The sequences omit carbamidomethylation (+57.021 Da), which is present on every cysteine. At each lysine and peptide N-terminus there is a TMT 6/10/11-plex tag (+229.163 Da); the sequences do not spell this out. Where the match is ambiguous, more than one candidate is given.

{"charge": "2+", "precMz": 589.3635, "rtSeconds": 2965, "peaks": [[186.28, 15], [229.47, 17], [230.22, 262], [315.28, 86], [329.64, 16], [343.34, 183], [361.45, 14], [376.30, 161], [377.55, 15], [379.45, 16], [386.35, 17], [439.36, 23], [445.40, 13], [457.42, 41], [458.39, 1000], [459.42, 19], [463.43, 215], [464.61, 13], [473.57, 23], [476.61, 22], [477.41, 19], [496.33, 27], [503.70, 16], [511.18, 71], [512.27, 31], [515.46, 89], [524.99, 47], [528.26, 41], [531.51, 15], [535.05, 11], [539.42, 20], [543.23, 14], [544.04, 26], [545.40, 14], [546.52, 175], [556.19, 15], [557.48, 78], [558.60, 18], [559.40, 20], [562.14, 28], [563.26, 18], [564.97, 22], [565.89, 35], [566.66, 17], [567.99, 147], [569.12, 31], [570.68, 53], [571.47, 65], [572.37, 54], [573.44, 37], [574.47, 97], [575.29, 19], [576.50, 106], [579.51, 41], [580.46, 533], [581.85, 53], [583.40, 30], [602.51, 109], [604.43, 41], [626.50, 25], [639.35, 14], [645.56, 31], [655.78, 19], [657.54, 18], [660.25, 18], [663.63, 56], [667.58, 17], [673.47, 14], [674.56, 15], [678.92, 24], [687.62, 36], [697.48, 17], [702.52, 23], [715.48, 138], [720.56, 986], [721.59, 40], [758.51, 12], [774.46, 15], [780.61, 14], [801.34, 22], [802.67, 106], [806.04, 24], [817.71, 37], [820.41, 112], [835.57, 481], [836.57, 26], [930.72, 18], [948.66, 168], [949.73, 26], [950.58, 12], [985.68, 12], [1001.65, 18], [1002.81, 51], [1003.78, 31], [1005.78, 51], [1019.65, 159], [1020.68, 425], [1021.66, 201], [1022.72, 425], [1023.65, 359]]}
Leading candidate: LDGSLSK, 99%
PTMs: only the fixed ones
Chemical formula: C46[13C]8H94N10[15N]2O16
Calculated monoisotopic mass: 1176.7120 Da
Precursor error: +0.4 ppm
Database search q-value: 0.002
Protein: Mitochondrial inner membrane m-AAA protease component AFG3L1 (Afg3l1, Q920A7)
Order taken from the database: none
Labelled peaks:
376.30 → y1
463.43 → y2
576.50 → y3
663.63 → y4
720.56 → y5
835.57 → y6
343.34 → b1
458.39 → b2
515.46 → b3
602.51 → b4
715.48 → b5
802.67 → b6
645.56 → y4-H2O
702.52 → y5-H2O
315.28 → a1
574.47 → a4
580.46 → parent-H2O²⁺
459.42 → b2+i
464.61 → y2+i
721.59 → y5+i
836.57 → y6+i

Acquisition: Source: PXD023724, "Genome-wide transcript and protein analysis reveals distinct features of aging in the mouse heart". Origin (species): Mus musculus. Conditions of this sample: strain: Diversity Outbred; material: heart; mixed in run: 10 mice of ages 6, 12 and 18 months, both sexes. Digested with trypsin. Note that the data were acquired on Orbitrap Fusion with CID fragmentation. Fragments were measured at unit resolution, so match them within 0.5 m/z.